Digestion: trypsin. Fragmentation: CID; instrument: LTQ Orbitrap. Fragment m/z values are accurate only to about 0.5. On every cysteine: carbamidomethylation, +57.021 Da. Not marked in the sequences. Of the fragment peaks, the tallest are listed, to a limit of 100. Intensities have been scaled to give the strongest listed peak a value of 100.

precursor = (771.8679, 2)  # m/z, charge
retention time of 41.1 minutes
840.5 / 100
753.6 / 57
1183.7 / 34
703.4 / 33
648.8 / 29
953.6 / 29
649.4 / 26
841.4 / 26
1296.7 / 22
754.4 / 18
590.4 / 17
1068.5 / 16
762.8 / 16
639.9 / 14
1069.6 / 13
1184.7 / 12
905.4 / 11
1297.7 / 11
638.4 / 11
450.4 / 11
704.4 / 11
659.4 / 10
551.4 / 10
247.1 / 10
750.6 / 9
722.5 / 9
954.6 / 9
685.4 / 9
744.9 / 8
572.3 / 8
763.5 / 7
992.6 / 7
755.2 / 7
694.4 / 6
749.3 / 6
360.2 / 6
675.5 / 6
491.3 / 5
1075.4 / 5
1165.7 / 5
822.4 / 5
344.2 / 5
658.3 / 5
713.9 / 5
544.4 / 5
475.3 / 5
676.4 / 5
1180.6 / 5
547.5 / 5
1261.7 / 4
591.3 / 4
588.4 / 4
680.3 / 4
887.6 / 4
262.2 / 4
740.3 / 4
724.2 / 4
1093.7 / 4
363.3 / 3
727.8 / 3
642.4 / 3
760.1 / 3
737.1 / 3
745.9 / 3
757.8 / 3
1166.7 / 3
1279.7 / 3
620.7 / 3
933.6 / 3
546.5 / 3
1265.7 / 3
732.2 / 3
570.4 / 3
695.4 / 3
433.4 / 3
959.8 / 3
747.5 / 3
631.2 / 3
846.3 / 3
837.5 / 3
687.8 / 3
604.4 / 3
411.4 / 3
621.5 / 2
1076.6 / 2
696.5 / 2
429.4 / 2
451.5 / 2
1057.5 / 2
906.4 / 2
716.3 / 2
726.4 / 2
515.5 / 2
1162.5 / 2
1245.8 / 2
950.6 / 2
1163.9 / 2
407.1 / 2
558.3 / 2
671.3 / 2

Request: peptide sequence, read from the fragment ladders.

Precursor neutral mass is 1541.721 Da (m/z 771.8679, charge state 2+).

y series, read from the C-terminus, starting from water plus a proton (19.018):
y2 262.2: +243.2 = perhaps D + K/Q, or E + N, or G + W, or R + S (order unknown)
y3 363.3: +101.1 = T
y4 450.4: +87.1 = S
y5 551.4: +101.0 = T
y6 638.4: +87.0 = S
y7 753.6: +115.2 = D
y8 840.5: +86.9 = S
y9 953.6: +113.1 = L/I
y10 1068.5: +114.9 = D
y11 1183.7: +115.2 = D
y12 1296.7: +113.0 = L/I
Delta (MH+ - last y): 246.0 = perhaps D + M, or F + V, or M(+15.99) + V (order unknown)

b ladder, starting at 1.007 for a proton, read from the N-terminus:
b? 360.2: +359.2 = a gap, not read here
b? 475.3: +115.1 = D
b? 590.4: +115.1 = D
b? 703.4: +113.0 = L/I
b? 905.4: +202.0 = perhaps A + M, or D + S, or T + T (order unknown)
b? 992.6: +87.2 = S
b? 1093.7: +101.1 = T
b? 1180.6: +86.9 = S
From the last b ion to the whole peptide (MH+ - H2O): 344.1 = a gap, not read here

Partial sequence: <246.0>LDDLSDSTST<243.2>. Each L may be isoleucine.

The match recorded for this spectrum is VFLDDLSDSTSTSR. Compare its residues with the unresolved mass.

VF weighs 246.137, for the gap of 246.0.
SR weighs 243.133, for the gap of 243.2.
Whole peptide: calculated 1541.721 Da, measured 1541.721.

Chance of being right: 0.99
Fragment ions:
ion	m/z
y2	262.2
b3	360.2
y3	363.3
y4	450.4
y4 iso1	451.5
b4	475.3
y5	551.4
b5-18	572.3
b5	590.4
b5 iso1	591.3
y6	638.4
y12-18^2	639.9
y12^2	648.8
a6	675.5
b6-18	685.4
b6	703.4
b6 iso1	704.4
y13^2	722.5
y7	753.6
p-18^2	762.8
y8-18	822.4
y8	840.5
y8 iso1	841.4
b8-18	887.6
b8	905.4
b8 iso1	906.4
y9	953.6
y9 iso1	954.6
b9	992.6
y10	1068.5
y10 iso1	1069.6
b10	1093.7
b11-18	1162.5
b11	1180.6
y11	1183.7
y11 iso1	1184.7
y12-17	1279.7
y12	1296.7
y12 iso1	1297.7